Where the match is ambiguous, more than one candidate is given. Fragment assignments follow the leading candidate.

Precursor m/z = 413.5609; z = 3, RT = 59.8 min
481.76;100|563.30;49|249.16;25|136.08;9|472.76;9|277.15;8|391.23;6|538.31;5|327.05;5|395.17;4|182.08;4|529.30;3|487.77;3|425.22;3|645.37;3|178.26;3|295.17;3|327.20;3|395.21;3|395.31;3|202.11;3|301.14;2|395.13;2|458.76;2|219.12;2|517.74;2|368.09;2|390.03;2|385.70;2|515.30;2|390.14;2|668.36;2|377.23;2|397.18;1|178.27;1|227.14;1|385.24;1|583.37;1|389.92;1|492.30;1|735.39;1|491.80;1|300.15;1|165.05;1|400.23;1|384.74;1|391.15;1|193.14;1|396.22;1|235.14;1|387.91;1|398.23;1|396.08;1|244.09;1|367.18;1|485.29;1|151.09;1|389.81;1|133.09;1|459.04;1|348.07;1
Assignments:
| m/z | ion |
|---|---|
| 182.08 | y1 +Y |
| 295.17 | y2 +L |
| 735.39 | y5 +FRH |
| 425.22 | y6++ +N |
| 481.76 | y7++ +I |
| 563.30 | y8++ +Y |
| 277.15 | b2 +LY |
| 472.76 | b7++ |
| 529.30 | b8++ +L |
| 249.16 | a2 |
| 136.08 | Imm-Y |
Best hit: LYINFRHLY (prob. 60%); alternatively IYLRFHNLY (prob. 40%)
The evidence is split between these peptides.

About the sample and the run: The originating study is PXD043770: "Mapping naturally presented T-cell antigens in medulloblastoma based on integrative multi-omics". Sample: Homo sapiens. Experimental condition: material: brain tumor tissue; clinical group: medulloblastoma; extract: HLA class I immunoprecipitation (W6/32). There was no protease digestion in this experiment. Which instrument and fragmentation? Orbitrap Fusion Lumos and CID.